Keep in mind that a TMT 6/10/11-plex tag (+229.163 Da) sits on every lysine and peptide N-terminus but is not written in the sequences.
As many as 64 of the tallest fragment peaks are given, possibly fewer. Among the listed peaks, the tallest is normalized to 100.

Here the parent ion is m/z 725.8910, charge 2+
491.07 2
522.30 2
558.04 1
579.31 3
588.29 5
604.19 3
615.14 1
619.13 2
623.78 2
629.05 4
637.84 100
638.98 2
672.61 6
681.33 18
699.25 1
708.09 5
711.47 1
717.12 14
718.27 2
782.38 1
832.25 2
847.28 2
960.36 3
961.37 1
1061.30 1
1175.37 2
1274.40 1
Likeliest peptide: NFILDQTNVSA 90%
Modifications: only the fixed ones
Calculated monoisotopic mass: 1449.7666 Da
Precursor mass error: +0.6 ppm
Cleavages seen: 4 of 10
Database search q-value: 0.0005
Organism: Homo sapiens
Order not shown by the fragments: N1-I3, L4-D5, Q6-N8, V9-S10
Marked peaks:
491.07 2 ?
522.30 2 ?
558.04 1 ?
579.31 3 ?
588.29 5 ?
604.19 3 b3
615.14 1 ?
619.13 2 ?
623.78 2 ?
629.05 4 ?
637.84 100 ?
638.98 2 ?
672.61 6 ?
681.33 18 b10^2
699.25 1 b4-H2O
708.09 5 ?
711.47 1 ?
717.12 14 ?
718.27 2 ?
782.38 1 ?
832.25 2 b5
847.28 2 ?
960.36 3 ?
961.37 1 ?
1061.30 1 ?
1175.37 2 b8
1274.40 1 ?

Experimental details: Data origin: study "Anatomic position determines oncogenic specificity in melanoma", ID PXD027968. The biological source of the sample is Homo sapiens. Experimental condition: strain: WM3918; material: melanoma cells; genotype: CRKL overexpression; extract: anti-V5 immunoprecipitation; multiplexed groups: V5-tagged CRKL bait (6 replicates) and untagged CRKL control (5 replicates). The protein sample was treated with trypsin for digestion. The instrument in this experiment was Orbitrap Fusion Lumos; ions were fragmented by CID. Low-resolution MS/MS; allow 0.5 m/z on fragment masses.